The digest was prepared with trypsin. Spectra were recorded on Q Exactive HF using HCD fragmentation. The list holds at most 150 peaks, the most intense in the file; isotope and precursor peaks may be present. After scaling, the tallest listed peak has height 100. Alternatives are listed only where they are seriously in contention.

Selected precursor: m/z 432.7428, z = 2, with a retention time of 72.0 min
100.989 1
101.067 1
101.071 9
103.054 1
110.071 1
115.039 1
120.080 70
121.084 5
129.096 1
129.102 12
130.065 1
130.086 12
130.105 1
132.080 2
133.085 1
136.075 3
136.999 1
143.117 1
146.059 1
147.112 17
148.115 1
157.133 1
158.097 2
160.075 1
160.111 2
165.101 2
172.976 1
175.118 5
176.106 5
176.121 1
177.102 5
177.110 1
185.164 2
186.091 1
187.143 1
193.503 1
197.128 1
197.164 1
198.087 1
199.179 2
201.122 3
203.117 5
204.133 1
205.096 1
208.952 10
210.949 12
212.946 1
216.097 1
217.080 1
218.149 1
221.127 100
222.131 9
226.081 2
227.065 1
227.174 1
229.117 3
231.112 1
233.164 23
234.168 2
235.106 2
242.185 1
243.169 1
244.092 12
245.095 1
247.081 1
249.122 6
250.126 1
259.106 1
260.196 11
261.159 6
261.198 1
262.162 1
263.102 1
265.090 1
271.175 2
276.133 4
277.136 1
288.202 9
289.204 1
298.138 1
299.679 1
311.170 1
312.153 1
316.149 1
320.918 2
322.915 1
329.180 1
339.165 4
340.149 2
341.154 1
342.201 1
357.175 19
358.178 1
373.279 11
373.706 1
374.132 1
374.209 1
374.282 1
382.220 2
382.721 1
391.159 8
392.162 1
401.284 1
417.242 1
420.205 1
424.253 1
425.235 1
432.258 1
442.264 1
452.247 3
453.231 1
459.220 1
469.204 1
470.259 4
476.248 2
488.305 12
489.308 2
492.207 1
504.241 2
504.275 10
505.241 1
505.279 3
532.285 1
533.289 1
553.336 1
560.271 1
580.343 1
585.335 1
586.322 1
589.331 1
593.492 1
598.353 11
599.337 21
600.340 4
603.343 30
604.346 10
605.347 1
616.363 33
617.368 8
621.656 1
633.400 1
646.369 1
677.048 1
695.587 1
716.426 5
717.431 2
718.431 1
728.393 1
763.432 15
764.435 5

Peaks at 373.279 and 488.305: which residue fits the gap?
Taking the difference yields 115.026, in agreement with aspartate (D), residue mass 115.027.

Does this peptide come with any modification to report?
No modification to report.

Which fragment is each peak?
147.112 y1 +K | 260.196 y2 +L | 373.279 y3 +L | 488.305 y4 +D | 616.363 y5 +Q | 763.432 y6 +F | 382.220 y6++ | 249.122 b2 +TF | 492.207 b4 +QD | 129.102 y1-H2O | 130.086 y1-NH3 | 242.185 y2-H2O | 243.169 y2-NH3 | 598.353 y5-H2O | 599.337 y5-NH3 | 299.679 y5-H2O++ | 373.706 y6-NH3++ | 231.112 b2-H2O | 221.127 a2 | 199.179 int. LL-CO | 201.122 int. DL-CO | 216.097 int. QD-CO | 227.174 int. LL | 229.117 int. DL | 244.092 int. QD | 276.133 int. FQ | 342.201 int. DLL | 357.175 int. QDL | 391.159 int. FQD | 470.259 int. QDLL | 504.241 int. FQDL | 101.071 immonium Q | 120.080 immonium F | 121.084 immonium F isotope | 130.105 y1-H2O isotope | 148.115 y1 isotope | 222.131 a2 isotope | 245.095 int. QD isotope | 250.126 b2 isotope | 261.198 y2 isotope | 277.136 int. FQ isotope | 358.178 int. QDL isotope | 374.209 y6-NH3++ isotope | 382.721 y6++ isotope | 392.162 int. FQD isotope | 489.308 y4 isotope | 505.241 int. FQDL isotope | 600.340 y5-NH3 isotope | 617.368 y5 isotope | 764.435 y6 isotope

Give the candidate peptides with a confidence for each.
1) TFQDLLK (confidence 99%)

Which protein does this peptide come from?
Probable glutamyl endopeptidase, chloroplastic (GEP, Q8VZF3, Arabidopsis thaliana), residues 308 to 314 (other genes whose proteins hold it: 4).

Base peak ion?
The peak at m/z 221.127 comes from a2, that is, the first 2 residues (TF), charge 1+, minus CO.

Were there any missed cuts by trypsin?
No, none.

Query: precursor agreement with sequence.
Calc. m/z 432.7449, error -4.9 ppm.